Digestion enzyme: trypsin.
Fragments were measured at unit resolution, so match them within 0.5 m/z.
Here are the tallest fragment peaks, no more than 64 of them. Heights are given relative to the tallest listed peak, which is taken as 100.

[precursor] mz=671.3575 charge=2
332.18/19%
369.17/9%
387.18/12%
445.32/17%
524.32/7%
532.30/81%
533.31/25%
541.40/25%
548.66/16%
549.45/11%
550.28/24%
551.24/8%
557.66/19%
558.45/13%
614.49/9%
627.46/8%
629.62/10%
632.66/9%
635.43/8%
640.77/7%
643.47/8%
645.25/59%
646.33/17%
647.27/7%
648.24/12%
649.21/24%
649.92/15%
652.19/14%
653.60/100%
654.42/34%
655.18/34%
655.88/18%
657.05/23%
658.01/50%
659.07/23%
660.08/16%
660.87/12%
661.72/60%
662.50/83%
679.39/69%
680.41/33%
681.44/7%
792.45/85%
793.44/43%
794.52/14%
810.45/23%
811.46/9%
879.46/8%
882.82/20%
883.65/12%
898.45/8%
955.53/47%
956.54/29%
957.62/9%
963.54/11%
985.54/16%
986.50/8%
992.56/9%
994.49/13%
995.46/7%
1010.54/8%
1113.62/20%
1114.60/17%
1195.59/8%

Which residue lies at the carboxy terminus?
Lysine, i.e. K.

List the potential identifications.
LDGTYLFSINAK
ID confidence: 0.99

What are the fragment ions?
y3: 332.18
y4: 445.32
y5: 532.30
y6: 679.39
y7: 792.45
y8: 955.53
y10: 1113.62
b4: 387.18
b5: 550.28
b7: 810.45
b9: 1010.54
b11: 1195.59
b4-H2O: 369.17
b6-H2O: 645.25
b8-H2O: 879.46
b9-H2O: 992.56
a6: 635.43
p-H2O++: 662.50
y5 M+1: 533.31
b5 M+1: 551.24
b6-H2O M+1: 646.33
y6 M+1: 680.41
y7 M+1: 793.44
b7 M+1: 811.46
y8 M+1: 956.54
y10 M+1: 1114.60

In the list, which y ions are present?
y3, y4, y5, y6, y7, y8 and y10.

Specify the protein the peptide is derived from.
Mid-cell-anchored protein Z (mapZ, A0A0H1UCY4, Streptococcus agalactiae), residues 467 to 478.

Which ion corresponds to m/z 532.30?
That's y5 at m/z 532.30, in other words the last 5 residues (SINAK), charge 1+.